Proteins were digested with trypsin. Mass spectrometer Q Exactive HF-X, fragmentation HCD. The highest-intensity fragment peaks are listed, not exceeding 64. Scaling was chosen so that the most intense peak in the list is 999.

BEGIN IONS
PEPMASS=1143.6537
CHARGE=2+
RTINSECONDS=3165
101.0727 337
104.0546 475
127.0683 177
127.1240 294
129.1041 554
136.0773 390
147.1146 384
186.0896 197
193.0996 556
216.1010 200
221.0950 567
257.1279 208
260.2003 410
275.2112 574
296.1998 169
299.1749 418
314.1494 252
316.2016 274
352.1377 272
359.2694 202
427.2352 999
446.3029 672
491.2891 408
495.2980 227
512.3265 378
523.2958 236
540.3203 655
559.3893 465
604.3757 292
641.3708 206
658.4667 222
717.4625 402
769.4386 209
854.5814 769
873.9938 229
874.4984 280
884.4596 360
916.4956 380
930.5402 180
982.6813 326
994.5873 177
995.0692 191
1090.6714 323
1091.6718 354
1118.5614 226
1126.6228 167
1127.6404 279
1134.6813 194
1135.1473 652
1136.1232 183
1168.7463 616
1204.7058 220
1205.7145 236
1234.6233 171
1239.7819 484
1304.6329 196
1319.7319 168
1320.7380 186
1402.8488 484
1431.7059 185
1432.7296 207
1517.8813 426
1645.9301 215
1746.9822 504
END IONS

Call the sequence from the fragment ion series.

A neutral mass of 2285.293 Da follows from the precursor at m/z 1143.6537 with charge 2+.

Here is the y series, read from the C-terminus and starting from water plus a proton (19.018):
y1 147.1146: +128.0968 = K
y2 260.2003: +113.0857 = L/I
y3 359.2694: +99.0691 = V
y4 446.3029: +87.0335 = S
y5 559.3893: +113.0864 = L/I
y ion 854.5814: +295.1921 = a gap, left open
y ion 982.6813: +128.0999 = K
y ion 1168.7463: +186.0650 = tentatively W, or A + D, or E + G, order unknown
y ion 1239.7819: +71.0356 = A
y ion 1402.8488: +163.0669 = Y
y ion 1517.8813: +115.0325 = D
y ion 1645.9301: +128.0488 = Q
y ion 1746.9822: +101.0521 = T
What is left from the last y ion to MH+: 539.32 = a gap, left open

b series, N-terminal residue first, counted from a proton (1.007):
b ion 299.1749: +298.1676 = a gap, left open
b ion 427.2352: +128.0603 = Q
b ion 540.3203: +113.0851 = L/I
b ion 641.3708: +101.0505 = T
b ion 884.4596: +243.0888 = tentatively D + Q, or E + N, or G + W, order unknown
b ion 1118.5614: +234.1018 = tentatively A + Y, or F + S, or H + P, order unknown
b ion 1304.6329: +186.0715 = tentatively W, or A + D, or E + G, order unknown
b ion 1432.7296: +128.0967 = K

That gives {298.1676}QLTQDYA{186.0715}K{295.1921}LSVLK; these steps do not settle the rest. Mass does not tell L from I, so L stands for either.

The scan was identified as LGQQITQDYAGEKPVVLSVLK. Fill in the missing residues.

- LGQ: calculated 298.164, observed 298.1676
- GE: calculated 186.064, observed 186.0715
- PVV: calculated 295.190, observed 295.1921
Peptide mass: 2285.263 Da (calculated).

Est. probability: 99%
Explained peaks: immonium Q = 101.0727 | y1-H2O = 129.1041 | immonium Y = 136.0773 | y1 = 147.1146 | int. GQ = 186.0896 | int. QQ = 257.1279 | y2 = 260.2003 | int. PVV = 296.1998 | b3 = 299.1749 | int. GQQ = 314.1494 | y3 = 359.2694 | b4 = 427.2352 | y4 = 446.3029 | a5 = 512.3265 | b5-NH3 = 523.2958 | b5 = 540.3203 | y5 = 559.3893 | b6 = 641.3708 | y8 = 854.5814 | y16++ = 873.9938 | y16++ M+1 = 874.4984 | b8 = 884.4596 | y17++ = 930.5402 | y9 = 982.6813 | b10 = 1118.5614 | prec-NH3++ = 1135.1473 | y11 = 1168.7463 | y12 = 1239.7819 | b12 = 1304.6329 | y13 = 1402.8488 | b13 = 1432.7296 | y14 = 1517.8813 | y15 = 1645.9301 | y16 = 1746.9822
Another precursor seems to contribute: GYMSQYMVTDNDKM[+15.9949]EANLDNPYILITDKK [z=3] - b2 = 221.0950 | y2 = 275.2112 | b3 = 352.1377 | y4 = 491.2891 | y5 = 604.3757 | y6 = 717.4625 | y9 = 1090.6714 | y10 = 1204.7058 | y11 = 1319.7319